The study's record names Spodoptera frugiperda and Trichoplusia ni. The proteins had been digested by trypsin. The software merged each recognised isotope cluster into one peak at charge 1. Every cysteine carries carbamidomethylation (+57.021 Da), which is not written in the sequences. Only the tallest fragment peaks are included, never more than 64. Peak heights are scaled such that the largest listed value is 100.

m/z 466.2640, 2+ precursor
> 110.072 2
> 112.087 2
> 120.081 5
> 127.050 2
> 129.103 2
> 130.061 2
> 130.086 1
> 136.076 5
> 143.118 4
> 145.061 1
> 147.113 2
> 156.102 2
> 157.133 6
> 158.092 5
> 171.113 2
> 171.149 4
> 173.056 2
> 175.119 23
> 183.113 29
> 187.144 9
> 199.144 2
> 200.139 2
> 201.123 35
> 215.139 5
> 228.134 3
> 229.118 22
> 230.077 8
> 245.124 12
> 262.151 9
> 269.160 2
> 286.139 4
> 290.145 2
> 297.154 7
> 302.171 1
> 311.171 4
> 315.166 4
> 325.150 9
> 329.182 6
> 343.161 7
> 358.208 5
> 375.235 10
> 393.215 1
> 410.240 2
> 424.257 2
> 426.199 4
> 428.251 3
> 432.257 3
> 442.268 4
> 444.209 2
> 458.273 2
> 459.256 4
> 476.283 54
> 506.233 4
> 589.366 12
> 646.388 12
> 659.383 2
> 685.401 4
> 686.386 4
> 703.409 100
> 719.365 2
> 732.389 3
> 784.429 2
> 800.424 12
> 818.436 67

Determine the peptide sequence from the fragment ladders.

In neutral form, the 2+ precursor at m/z 466.2640 has a mass of 930.513 Da.

Reading from the C-terminal end, the y series starts at water plus a proton (19.018):
y1 175.119: +156.101 = R
y2 262.151: +87.032 = S
y3 375.235: +113.084 = L/I
y4 476.283: +101.048 = T
y5 589.366: +113.083 = L/I
y6 646.388: +57.022 = G
y7 703.409: +57.021 = G
y8 818.436: +115.027 = D
Subtracting the last y ion from MH+: 113.08 = L/I

b series, read from the N-terminus, beginning at a proton (1.007):
b2 229.118: +228.111 = possibly D + L/I, or E + V, or M + P (order not shown)
b3 286.139: +57.021 = G
b4 343.161: +57.022 = G

Spectrum assigned to LDGGITLSR (calc. 930.513 Da). These steps cannot tell L from I.

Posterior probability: 99%
Labelled peaks: 175.12 (y1); 262.15 (y2); 375.24 (y3); 476.28 (y4); 589.37 (y5); 646.39 (y6); 703.41 (y7); 818.44 (y8); 229.12 (b2); 286.14 (b3); 343.16 (b4); 158.09 (y1-NH3); 245.12 (y2-NH3); 358.21 (y3-NH3); 458.27 (y4-H2O); 459.26 (y4-NH3); 685.40 (y7-H2O); 686.39 (y7-NH3); 800.42 (y8-H2O); 325.15 (b4-H2O); 201.12 (a2); 315.17 (a4); 143.12 (internal-GI-CO); 145.06 (internal-DG-CO); 171.11 (internal-GI); 173.06 (internal-DG); 187.14 (internal-IT-CO); 215.14 (internal-IT); 228.13 (internal-GGI); 230.08 (internal-DGG); 302.17 (internal-TLS); 329.18 (internal-GGIT); 112.09 (imm. R-NH3)